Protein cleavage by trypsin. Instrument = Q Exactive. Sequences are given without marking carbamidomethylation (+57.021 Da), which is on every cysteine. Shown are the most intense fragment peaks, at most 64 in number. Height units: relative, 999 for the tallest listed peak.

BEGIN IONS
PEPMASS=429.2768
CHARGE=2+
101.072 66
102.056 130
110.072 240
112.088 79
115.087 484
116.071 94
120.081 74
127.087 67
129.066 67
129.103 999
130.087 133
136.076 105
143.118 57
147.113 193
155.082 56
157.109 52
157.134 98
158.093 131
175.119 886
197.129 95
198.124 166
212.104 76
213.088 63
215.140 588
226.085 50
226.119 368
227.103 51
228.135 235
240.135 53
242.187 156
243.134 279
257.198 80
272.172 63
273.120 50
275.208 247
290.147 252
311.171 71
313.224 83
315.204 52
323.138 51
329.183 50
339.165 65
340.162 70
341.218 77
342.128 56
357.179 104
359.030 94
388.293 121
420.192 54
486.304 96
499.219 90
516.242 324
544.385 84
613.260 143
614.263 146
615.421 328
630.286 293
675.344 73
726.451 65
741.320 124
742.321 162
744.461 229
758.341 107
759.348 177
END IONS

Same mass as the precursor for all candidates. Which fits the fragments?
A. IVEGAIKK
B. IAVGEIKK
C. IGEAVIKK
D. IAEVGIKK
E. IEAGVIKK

Option E. Matches (b and y ions) = 4 for A, 5 for B, 4 for C, 5 for D and 7 for E.

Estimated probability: 99%
Peak annotations: 102.056: imm. E, 129.103: y1-H2O+, 130.087: y1-NH3+, 147.113: y1+, 215.140: a2+, 228.135: internal-AGV, 243.134: b2+, 257.198: y2-H2O+, 275.208: y2+, 341.218: internal-AGVI, 357.179: internal-EAGV, 388.293: y3+, 544.385: y5+, 615.421: y6+, 726.451: y7-H2O+, 744.461: y7+